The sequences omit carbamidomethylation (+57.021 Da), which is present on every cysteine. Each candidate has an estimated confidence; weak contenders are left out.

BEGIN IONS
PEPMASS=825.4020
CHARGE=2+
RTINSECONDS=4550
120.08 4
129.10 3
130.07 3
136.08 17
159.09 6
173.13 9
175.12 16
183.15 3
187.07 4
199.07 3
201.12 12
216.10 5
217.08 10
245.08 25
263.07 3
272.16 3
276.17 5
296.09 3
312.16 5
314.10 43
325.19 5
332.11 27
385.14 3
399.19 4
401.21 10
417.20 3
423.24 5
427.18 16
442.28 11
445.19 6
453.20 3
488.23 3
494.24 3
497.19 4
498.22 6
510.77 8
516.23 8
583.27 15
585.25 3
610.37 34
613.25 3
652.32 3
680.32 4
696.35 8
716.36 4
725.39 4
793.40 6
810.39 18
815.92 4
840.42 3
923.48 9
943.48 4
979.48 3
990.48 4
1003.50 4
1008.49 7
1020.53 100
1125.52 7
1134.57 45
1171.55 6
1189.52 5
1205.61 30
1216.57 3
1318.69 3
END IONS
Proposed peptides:
1. DESLANPINICFTR	confident
PTMs: only the fixed ones; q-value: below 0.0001; Protein match: Right handed beta helix domain-containing protein (MXAN_7112, Q1CWJ8); Protein positions: 455-468; Taxon: Myxococcus xanthus; Neutral mass: 1648.789 Da
Identified fragments: 120.08 (F immonium), 173.13 (int SL-CO), 175.12 (y1), 201.12 (int SL), 217.08 (a2), 245.08 (b2), 272.16 (int SLA), 276.17 (y2), 314.10 (b3-H2O), 325.19 (int NPI), 332.11 (b3), 417.20 (a4), 423.24 (y3), 427.18 (b4-H2O), 445.19 (b4), 488.23 (a5), 498.22 (b5-H2O), 510.77 (y8^2+), 516.23 (b5), 583.27 (y4), 613.25 (b6-NH3), 696.35 (y5), 810.39 (y6), 840.42 (b8), 923.48 (y7), 1003.50 (y8-NH3), 1020.53 (y8), 1134.57 (y9), 1205.61 (y10), 1318.69 (y11)

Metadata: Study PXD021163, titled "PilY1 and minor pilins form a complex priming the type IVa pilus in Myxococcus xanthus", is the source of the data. The sample derives from Myxococcus xanthus DK 1622. Conditions of this sample: strain: DK1622 derivative. Protein cleavage by trypsin. Instrument | Q Exactive.